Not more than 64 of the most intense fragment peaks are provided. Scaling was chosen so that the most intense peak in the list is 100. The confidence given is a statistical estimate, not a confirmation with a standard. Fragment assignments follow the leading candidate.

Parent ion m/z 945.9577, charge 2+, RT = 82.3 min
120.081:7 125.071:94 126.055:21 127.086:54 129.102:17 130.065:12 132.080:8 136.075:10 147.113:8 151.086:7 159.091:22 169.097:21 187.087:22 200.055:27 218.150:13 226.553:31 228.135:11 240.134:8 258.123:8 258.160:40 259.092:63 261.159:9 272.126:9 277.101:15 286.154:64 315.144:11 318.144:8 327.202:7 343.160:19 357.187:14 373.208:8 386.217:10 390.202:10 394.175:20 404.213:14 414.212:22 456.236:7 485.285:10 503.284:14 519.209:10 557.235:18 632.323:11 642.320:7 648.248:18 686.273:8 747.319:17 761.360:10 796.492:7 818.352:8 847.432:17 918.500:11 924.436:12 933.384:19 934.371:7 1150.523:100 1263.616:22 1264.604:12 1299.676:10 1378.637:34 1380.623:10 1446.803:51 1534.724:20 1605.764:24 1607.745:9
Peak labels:
  147.113 y1 +K
  218.150 y2 +A
  404.213 y4 +AD
  503.284 y5 +V
  632.323 y6 +E
  761.360 y7 +E
  924.436 y8 +Y
  1150.523 y10 +PE
  1263.616 y11 +L
  1378.637 y12 +D
  1534.724 y14 +GV
  1605.764 y15 +A
  286.154 b2 +VW
  357.187 b3 +A
  414.212 b4 +G
  129.102 y1-18
  258.160 a2
  386.217 a4
  228.135 int(AGV)
  272.126 int(GVD)
  315.144 int(WAG)
  343.160 int(AGVD)
  519.209 int(PEYE)
  648.248 int(PEYEE)
  747.319 int(PEYEEV)
  136.075 imm. Y
  159.091 imm. W
First choice: VWAGVDLPEYEEVADAK
Confidence: near certain, 99%
PTMs: none; Error: -2.0 ppm; Share of listed intensity explained: 46%; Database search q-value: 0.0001; Protein: Iron-only hydrogenase maturation protein HydF (Ferpe_0282, H9UA80); Location: 331-347

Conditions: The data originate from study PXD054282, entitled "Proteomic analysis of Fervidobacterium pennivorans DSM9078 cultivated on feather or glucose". The sample comes from Fervidobacterium pennivorans DSM 9078. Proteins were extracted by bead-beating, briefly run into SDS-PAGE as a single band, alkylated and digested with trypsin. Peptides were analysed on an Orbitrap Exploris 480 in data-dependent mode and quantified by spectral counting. The sample: strain: DSM 9078; genome: CP003260. The proteins underwent trypsin digestion. For these measurements the instrument was Orbitrap Exploris 480.